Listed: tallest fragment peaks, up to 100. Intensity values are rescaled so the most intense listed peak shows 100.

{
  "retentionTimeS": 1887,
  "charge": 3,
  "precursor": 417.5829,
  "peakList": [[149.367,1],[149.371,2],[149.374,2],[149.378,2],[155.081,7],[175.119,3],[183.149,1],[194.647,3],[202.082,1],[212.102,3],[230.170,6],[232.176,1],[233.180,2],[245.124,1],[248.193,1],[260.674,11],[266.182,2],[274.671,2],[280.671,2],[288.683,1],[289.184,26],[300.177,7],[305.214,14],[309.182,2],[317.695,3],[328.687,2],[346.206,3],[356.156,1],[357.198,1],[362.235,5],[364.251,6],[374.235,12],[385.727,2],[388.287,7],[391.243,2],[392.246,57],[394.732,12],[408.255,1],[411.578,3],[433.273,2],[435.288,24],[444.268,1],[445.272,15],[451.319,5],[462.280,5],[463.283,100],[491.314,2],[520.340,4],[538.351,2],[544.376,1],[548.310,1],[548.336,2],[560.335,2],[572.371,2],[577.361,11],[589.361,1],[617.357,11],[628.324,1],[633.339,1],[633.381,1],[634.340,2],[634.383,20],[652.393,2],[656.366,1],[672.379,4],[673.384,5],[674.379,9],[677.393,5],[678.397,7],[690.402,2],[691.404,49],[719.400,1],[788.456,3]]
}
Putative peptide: (tmtpro)-SAPGGGS(-h2o)K(tmtpro)
Confidence in the match: 85%
Could also be: anything else (15%)
Modifications: a TMTpro tag on the N-terminus, dehydration on S7 and a TMTpro tag on K8
Precursor mass error: -0.6 ppm
Backbone bonds with an ion: 7 of 7
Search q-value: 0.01
Species: Homo sapiens
Measured neutral mass: 1249.727 Da
Peak annotations: internal PG = 155.081, internal PGG = 212.102, y2(2+) = 260.674, y3-17(2+) = 280.671, y3(2+) = 289.184, whole tag = 305.214, y4-17(2+) = 309.182, y4(2+) = 317.695, y5(2+) = 346.206, a1 = 364.251, y6-18(2+) = 385.727, b1 = 392.246, y6(2+) = 394.732, prec-18(3+) = 411.578, a2 = 435.288, b2-18 = 445.272, y1 = 451.319, b2 = 463.283, y2 = 520.340, b3 = 560.335, y3 = 577.361, a4 = 589.361, b4 = 617.357, y4 = 634.383, b5-18 = 656.366, b5 = 674.379, y5 = 691.404, y6 = 788.456

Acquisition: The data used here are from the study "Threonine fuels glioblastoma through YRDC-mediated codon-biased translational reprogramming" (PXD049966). Sample species: Homo sapiens. Sample details: strain: GSC456; material: glioblastoma stem cells; health: glioblastoma; fraction: 04. Enzyme used for proteolysis: trypsin. Measured on Orbitrap Fusion Lumos (HCD).